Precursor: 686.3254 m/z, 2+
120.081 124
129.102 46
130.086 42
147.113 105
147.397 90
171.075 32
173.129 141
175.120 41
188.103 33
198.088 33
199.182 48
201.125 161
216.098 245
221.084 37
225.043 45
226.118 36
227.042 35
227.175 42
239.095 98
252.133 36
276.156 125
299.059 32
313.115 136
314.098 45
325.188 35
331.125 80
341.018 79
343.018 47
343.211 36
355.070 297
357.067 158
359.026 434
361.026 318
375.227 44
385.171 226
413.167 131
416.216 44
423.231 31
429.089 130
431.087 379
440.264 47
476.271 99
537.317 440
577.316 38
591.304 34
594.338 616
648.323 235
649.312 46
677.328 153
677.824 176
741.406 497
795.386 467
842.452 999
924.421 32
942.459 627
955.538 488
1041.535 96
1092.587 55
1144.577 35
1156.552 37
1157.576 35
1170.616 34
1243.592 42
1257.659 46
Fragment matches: [(147.113, "y1"), (276.156, "y2"), (375.227, "y3"), (476.271, "y4"), (591.304, "y5"), (648.323, "y6"), (795.386, "y7"), (942.459, "y8"), (1041.535, "y9"), (1156.552, "y10"), (1243.592, "y11"), (216.098, "b2"), (331.125, "b3"), (129.102, "y1-H2O"), (130.086, "y1-NH3"), (198.088, "b2-H2O"), (313.115, "b3-H2O"), (314.098, "b3-NH3"), (413.167, "b4-NH3"), (188.103, "a2"), (677.328, "precursor-H2O²⁺"), (677.824, "precursor-NH3²⁺"), (120.081, "imm. F")]
Interpretation: QSDVFFGDTVEK, 99%
Modified residues: none
Elemental formula: C61H90N14O22
Precursor error: +0.6 ppm
Bond coverage: 11 of 11

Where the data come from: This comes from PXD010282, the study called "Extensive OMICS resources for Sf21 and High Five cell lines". Species listed for the study: Spodoptera frugiperda and Trichoplusia ni. Conditions of this sample: strain: High Five; material: cells; extract: tryptic peptides, high pH reversed-phase prefractionated; method: MaxQuant Andromeda peak list, HCD FTMS. Digestion: trypsin. Fragment peaks have been charge-reduced to 1+ wherever their charge could be determined.